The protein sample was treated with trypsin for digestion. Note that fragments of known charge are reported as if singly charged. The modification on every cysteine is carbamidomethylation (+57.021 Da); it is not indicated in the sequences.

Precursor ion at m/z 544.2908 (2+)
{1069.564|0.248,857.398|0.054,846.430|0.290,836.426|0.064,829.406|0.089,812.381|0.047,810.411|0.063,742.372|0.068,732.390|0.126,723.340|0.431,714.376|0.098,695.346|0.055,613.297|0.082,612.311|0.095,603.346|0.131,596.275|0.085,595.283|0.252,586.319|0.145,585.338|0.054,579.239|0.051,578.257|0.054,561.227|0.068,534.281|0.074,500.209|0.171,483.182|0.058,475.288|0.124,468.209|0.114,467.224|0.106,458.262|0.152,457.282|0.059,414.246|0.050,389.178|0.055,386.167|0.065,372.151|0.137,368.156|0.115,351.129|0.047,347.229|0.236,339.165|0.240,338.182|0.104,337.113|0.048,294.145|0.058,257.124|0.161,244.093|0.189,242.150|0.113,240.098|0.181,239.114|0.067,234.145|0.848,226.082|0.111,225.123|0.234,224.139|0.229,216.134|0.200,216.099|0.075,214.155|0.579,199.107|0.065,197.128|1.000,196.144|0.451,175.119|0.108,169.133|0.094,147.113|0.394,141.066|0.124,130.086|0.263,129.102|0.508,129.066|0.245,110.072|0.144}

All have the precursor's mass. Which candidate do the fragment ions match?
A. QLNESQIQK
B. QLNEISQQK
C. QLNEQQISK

Choice C, QLNEQQISK. The b and y ions that match come to 5 for A, 5 for B and 9 for C.

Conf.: high
Identified fragments:
129.10  y1-H2O
130.09  y1-NH3
147.11  y1
214.16  a2
216.10  int. NE-CO
216.13  y2-H2O
224.14  b2-H2O
225.12  b2-NH3
226.08  int. NE-H2O
234.15  y2
242.15  b2
244.09  int. NE
257.12  int. QQ
338.18  b3-H2O
339.17  b3-NH3
347.23  y3
368.16  int. EQQ-H2O
372.15  int. NEQ
386.17  int. EQQ
457.28  y4-H2O
458.26  y4-NH3
467.22  b4-H2O
468.21  b4-NH3
475.29  y4
500.21  int. NEQQ
585.34  y5-H2O
586.32  y5-NH3
595.28  b5-H2O
603.35  y5
613.30  b5
714.38  y6-H2O
723.34  b6-H2O
732.39  y6
829.41  y7-NH3
836.43  b7-H2O
846.43  y7